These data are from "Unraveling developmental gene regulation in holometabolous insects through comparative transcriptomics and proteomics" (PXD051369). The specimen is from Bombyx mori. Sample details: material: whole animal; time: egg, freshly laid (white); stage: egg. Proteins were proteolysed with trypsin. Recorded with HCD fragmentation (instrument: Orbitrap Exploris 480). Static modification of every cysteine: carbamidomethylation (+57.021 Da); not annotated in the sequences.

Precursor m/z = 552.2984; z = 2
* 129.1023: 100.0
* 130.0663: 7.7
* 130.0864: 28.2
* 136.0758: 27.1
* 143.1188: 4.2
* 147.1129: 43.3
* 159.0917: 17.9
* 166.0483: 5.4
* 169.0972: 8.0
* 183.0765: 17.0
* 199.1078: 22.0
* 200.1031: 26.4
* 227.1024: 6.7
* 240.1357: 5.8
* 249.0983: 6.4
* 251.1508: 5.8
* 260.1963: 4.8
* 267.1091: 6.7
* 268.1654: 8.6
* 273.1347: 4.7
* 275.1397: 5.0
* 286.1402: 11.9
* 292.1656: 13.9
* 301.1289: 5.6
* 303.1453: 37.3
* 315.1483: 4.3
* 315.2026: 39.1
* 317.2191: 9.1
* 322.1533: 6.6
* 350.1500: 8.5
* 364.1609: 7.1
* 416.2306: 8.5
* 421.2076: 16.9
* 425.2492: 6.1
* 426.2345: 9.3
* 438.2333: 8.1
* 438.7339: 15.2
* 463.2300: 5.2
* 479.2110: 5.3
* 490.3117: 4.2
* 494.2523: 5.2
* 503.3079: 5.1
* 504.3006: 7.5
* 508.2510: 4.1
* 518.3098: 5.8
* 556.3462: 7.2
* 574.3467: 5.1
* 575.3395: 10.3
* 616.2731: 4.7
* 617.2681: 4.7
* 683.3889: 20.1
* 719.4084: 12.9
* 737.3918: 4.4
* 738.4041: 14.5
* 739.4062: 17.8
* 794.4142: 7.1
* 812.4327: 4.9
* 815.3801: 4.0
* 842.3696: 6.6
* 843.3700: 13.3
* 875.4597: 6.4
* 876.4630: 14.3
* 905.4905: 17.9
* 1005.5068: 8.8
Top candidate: YKEPAVIHF (confidence 0.95)
Modifications: none | Chemical formula: C54H78N12O13 | Bonds covered: 4 of 8 | Neutral mass: 1102.582 Da | Termini: one end was not made by the enzyme | Order taken from the database: Y1-K2, P4-V6, H8-F9
Interpreted peaks: y2 303.1453, y3 416.2306, y6 683.3889, y7 812.4327, b2 292.1656, b3 421.2076, y7-18 794.4142, b2-17 275.1397, immonium Y 136.0758